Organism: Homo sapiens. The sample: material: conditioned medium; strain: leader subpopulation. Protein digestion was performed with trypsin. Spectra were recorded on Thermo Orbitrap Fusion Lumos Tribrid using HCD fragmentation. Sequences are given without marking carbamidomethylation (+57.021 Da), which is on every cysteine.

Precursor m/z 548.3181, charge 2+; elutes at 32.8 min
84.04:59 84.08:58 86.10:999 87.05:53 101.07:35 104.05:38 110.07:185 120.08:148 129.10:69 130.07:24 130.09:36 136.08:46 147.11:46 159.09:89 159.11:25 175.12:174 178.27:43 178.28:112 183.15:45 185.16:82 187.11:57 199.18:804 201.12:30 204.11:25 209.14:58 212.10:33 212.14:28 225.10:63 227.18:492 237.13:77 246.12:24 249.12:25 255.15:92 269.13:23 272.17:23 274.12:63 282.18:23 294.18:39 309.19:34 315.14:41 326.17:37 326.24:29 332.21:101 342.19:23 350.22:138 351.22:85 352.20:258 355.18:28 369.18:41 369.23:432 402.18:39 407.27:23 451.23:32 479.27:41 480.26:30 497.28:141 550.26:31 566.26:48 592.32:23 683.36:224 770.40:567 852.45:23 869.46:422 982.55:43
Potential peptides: {"LLVSWQPPR": "99%"}
Modifications: none
Calculated mass: 1094.6237 Da
Backbone bonds with an ion: 8 of 8
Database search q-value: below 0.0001
Protein match: Fibronectin (FN1, P02751)
Taxon: Homo sapiens
Neutral mass: 1094.622 Da
Stretches of unproven order: none
Annotated peaks: 175.12: y(1) +R; 272.17: y(2) +P; 369.23: y(3) +P; 497.28: y(4) +Q; 683.36: y(5) +W; 342.19: y(5)²⁺; 770.40: y(6) +S; 869.46: y(7) +V; 982.55: y(8) +L; 227.18: b(2) +LL; 326.24: b(3) +V; 255.15: y(2)-NH3; 352.20: y(3)-NH3; 479.27: y(4)-H2O; 480.26: y(4)-NH3; 199.18: a(2); 159.11: internal VS-CO; 187.11: internal VS; 246.12: internal SW-CO; 274.12: internal SW; 315.14: internal WQ; 402.18: internal SWQ; 84.04: immonium Q-NH3; 86.10: immonium L/I; 101.07: immonium Q; 159.09: immonium W